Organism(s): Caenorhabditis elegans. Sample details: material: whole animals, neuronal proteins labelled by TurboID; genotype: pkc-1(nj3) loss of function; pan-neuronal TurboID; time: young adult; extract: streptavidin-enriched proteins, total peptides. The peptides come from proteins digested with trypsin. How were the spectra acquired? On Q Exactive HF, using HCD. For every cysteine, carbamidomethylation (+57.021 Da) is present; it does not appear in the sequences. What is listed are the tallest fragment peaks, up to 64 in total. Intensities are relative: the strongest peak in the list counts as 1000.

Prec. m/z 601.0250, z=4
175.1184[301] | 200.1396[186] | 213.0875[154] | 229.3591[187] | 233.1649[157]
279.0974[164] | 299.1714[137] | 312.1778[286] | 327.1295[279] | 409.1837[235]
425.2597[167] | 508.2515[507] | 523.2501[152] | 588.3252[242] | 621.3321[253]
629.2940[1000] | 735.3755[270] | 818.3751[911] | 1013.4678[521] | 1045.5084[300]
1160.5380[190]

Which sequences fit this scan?
GVDHVINYDMPDNIDDYIHR [0.99]

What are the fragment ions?
175.1184 y_1 +R | 312.1778 y_2 +H | 425.2597 y_3 +I | 588.3252 y_4 +Y | 818.3751 y_6 +DD | 1045.5084 y_8 +NI | 523.2501 y_8 2+ | 1160.5380 y_9 +D | 629.2940 y_10 2+ +P | 409.1837 b_4 | 508.2515 b_5 +V | 621.3321 b_6 +I | 735.3755 b_7 +N | 1013.4678 b_9 +YD | 213.0875 int. PD | 279.0974 int. YD | 327.1295 int. PDN

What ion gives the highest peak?
The signal at m/z 629.2940 is annotated y_10 2+: the last 10 residues (PDNIDDYIHR), charge 2+.

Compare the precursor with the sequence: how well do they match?
Calculated m/z: 601.0274; error: -4.0 ppm.